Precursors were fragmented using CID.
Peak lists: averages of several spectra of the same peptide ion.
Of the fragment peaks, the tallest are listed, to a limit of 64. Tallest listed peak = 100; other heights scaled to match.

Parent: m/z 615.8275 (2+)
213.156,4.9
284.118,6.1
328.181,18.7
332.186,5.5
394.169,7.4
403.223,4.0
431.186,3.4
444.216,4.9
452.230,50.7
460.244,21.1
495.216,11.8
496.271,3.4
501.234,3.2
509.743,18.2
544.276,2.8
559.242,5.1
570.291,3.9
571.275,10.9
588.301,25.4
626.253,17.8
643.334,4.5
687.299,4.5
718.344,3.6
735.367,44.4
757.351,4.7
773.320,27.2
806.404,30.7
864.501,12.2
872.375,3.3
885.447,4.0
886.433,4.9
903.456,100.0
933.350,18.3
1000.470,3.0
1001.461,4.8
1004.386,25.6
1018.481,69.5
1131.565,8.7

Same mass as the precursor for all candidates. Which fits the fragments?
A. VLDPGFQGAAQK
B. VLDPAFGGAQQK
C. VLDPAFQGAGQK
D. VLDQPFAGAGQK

Answer: C
Series b and y, matched ions: 9 for A, 13 for B, 15 for C and 10 for D.

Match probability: 0.99
Peak identities:
903.456  y9
1018.481  y10
452.230  y9 2+
735.367  y7
806.404  y8
588.301  y6
460.244  y5
328.181  b3
509.743  y10 2+
571.275  y6-NH3
1131.565  y11
284.118  internal DPA
332.186  y3
213.156  b2
444.216  internal PAFQ
886.433  y9-NH3
1001.461  y10-NH3
643.334  b6
403.223  y4
718.344  y7-NH3
431.186  internal DPAF
496.271  b5
501.234  y10-NH3 2+
1000.470  y10-H2O